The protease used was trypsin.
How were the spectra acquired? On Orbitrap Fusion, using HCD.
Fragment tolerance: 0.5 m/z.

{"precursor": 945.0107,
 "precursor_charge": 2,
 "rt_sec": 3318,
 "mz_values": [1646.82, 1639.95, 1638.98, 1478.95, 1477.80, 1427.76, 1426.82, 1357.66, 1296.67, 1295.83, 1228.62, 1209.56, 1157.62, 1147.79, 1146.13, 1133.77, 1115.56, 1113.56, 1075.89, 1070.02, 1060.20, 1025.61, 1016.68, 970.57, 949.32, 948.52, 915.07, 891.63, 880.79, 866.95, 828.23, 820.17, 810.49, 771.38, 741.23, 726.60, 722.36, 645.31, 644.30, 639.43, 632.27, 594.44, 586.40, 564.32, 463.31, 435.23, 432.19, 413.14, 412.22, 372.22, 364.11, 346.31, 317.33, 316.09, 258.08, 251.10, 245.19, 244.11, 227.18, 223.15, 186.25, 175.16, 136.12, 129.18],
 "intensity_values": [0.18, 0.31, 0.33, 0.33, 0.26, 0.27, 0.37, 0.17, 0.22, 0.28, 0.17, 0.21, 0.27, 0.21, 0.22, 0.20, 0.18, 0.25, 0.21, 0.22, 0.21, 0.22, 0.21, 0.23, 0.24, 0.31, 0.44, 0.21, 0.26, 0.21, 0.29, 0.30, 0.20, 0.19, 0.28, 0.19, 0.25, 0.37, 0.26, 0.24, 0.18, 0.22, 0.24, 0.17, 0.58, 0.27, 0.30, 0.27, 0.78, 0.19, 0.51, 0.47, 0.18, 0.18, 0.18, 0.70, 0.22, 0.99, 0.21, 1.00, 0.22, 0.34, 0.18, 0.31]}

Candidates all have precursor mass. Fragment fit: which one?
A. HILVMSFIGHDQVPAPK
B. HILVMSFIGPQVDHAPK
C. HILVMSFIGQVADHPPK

A: HILVMSFIGHDQVPAPK. Matched b and y ions per candidate: 15 for A, 12 for B and 13 for C.

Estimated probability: 99%
Labelled peaks: 129.18 is y1-H2O | 223.15 is a2 | 227.18 is y2-NH3 | 244.11 is y2 | 251.10 is b2 | 346.31 is b3-H2O | 364.11 is b3 | 412.22 is y4 | 413.14 is y4 M+1 | 435.23 is a4 | 463.31 is b4 | 594.44 is b5 | 639.43 is y6 | 810.49 is b7-H2O | 820.17 is y15 2+ | 828.23 is b7 | 891.63 is y8 | 948.52 is y9 | 970.57 is a9 | 1295.83 is y12 | 1296.67 is y12 M+1 | 1426.82 is y13 | 1427.76 is y13 M+1 | 1477.80 is b13 | 1638.98 is y15 | 1639.95 is y15 M+1